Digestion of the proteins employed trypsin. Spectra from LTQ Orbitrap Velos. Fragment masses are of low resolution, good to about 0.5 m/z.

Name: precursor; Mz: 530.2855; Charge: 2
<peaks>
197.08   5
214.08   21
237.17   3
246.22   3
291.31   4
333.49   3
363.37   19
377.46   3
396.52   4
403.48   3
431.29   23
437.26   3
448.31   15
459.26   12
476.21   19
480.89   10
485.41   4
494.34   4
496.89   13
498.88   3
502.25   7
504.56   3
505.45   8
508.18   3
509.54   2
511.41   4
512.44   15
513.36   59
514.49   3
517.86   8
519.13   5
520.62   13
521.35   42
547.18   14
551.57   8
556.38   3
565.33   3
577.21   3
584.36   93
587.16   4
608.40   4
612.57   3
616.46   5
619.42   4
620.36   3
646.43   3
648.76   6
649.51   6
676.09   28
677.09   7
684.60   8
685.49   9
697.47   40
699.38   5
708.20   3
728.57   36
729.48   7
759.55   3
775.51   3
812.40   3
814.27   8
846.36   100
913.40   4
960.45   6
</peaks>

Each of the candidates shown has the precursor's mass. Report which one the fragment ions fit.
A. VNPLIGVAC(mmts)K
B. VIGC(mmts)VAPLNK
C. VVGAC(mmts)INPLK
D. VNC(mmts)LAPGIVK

Selected: D, VNC(mmts)LAPGIVK. Matched fragment ions of the b and y series: 5 for A, 4 for B, 6 for C and 13 for D.

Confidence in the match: firm, 99%
Peak assignments: 846.36 = y8, 584.36 = y6, 513.36 = y5, 521.35 = parent-18(2+), 697.47 = y7, 214.08 = b2, 476.21 = b4, 448.31 = a4, 547.18 = b5, 459.26 = b4-17, 480.89 = y9(2+), 960.45 = y9, 197.08 = b2-17, 913.40 = b9, 246.22 = y2, 514.49 = y5+i